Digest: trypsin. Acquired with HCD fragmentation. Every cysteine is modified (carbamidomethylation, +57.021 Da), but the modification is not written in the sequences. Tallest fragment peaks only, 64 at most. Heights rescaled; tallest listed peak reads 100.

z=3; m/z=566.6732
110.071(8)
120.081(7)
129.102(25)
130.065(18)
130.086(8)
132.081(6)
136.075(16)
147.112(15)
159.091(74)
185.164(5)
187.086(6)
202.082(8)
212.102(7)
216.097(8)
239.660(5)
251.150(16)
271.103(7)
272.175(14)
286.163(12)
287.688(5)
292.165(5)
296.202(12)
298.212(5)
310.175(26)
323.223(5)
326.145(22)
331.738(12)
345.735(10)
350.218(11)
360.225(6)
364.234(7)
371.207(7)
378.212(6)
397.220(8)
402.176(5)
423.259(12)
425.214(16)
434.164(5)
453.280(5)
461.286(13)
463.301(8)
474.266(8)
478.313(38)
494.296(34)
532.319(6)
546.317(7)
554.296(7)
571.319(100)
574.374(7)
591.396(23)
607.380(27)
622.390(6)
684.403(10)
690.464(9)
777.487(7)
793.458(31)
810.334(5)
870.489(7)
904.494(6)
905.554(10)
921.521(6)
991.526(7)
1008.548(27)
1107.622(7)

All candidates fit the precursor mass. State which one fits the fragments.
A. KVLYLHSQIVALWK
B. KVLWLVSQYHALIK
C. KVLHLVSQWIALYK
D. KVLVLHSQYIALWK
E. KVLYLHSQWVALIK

Option C.

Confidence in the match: almost certain
Labelled peaks: 147.112 (y1), 310.175 (y2), 423.259 (y3), 494.296 (y4), 607.380 (y5), 793.458 (y6), 921.521 (y7), 1008.548 (y8), 1107.622 (y9), 478.313 (b4), 239.660 (b4(2+)), 591.396 (b5), 296.202 (b5(2+)), 690.464 (b6), 345.735 (b6(2+)), 905.554 (b8), 453.280 (b8(2+)), 546.317 (b9(2+)), 129.102 (y1-18), 130.086 (y1-17), 292.165 (y2-18), 904.494 (y7-17), 991.526 (y8-17), 461.286 (b4-17), 574.374 (b5-17), 287.688 (b5-17(2+)), 216.097 (SQ internal), 251.150 (LH internal), 298.212 (IAL internal), 350.218 (VLH internal), 364.234 (LHL internal), 371.207 (WIA internal), 402.176 (SQW internal), 463.301 (VLHL internal), 110.071 (immonium H), 136.075 (immonium Y), 159.091 (immonium W)